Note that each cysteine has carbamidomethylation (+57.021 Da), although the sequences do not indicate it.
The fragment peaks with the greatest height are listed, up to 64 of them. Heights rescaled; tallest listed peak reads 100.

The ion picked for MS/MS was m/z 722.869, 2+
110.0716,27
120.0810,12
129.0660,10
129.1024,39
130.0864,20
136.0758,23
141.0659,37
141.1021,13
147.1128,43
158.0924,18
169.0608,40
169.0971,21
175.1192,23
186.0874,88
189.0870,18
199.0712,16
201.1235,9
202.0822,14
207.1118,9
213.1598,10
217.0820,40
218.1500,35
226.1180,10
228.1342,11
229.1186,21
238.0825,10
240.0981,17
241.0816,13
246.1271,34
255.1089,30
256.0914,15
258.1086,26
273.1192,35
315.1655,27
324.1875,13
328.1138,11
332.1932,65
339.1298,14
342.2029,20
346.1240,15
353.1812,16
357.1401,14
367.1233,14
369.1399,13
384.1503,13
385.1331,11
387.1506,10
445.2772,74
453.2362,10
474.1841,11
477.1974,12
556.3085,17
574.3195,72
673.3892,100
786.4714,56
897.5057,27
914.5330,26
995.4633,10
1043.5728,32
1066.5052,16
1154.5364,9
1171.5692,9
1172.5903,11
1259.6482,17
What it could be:
* ANSEEQIVELNAK, 99%
Molecular formula: C60H101N17O24 | Explained intensity: 75% | Observed mass: 1443.723 Da
Identified fragments:
  129.1024 y1-H2O
  130.0864 y1-NH3
  147.1128 y1
  158.0924 a2
  169.0608 b2-NH3
  186.0874 b2
  189.0870 SE-CO internal
  199.0712 SE-H2O internal
  201.1235 y2-NH3
  202.0822 NS internal
  213.1598 IV internal
  217.0820 SE internal
  218.1500 y2
  228.1342 LN internal
  229.1186 VE internal
  240.0981 EQ-H2O internal
  255.1089 b3-H2O
  256.0914 b3-NH3
  258.1086 EQ internal
  273.1192 b3
  315.1655 y3-NH3
  328.1138 SEE-H2O internal
  332.1932 y3
  342.2029 IVE internal
  346.1240 SEE internal
  369.1399 EEQ-H2O internal
  384.1503 b4-H2O
  385.1331 b4-NH3
  387.1506 EEQ internal
  445.2772 y4
  474.1841 SEEQ internal
  556.3085 y5-H2O
  574.3195 y5
  673.3892 y6
  786.4714 y7
  897.5057 y8-NH3
  914.5330 y8
  1043.5728 y9
  1259.6482 y11

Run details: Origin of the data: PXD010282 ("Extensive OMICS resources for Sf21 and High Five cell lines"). Species listed for the study: Spodoptera frugiperda and Trichoplusia ni. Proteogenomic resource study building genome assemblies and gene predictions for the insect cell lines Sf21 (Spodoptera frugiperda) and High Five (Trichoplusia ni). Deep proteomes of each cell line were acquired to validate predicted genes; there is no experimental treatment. Experimental condition: strain: Sf21; material: cells; extract: tryptic peptides, high pH reversed-phase prefractionated; method: MaxQuant Andromeda peak list, HCD FTMS. The protease here was trypsin. Processing: isotope clusters collapsed and converted to charge 1; other peaks left as measured.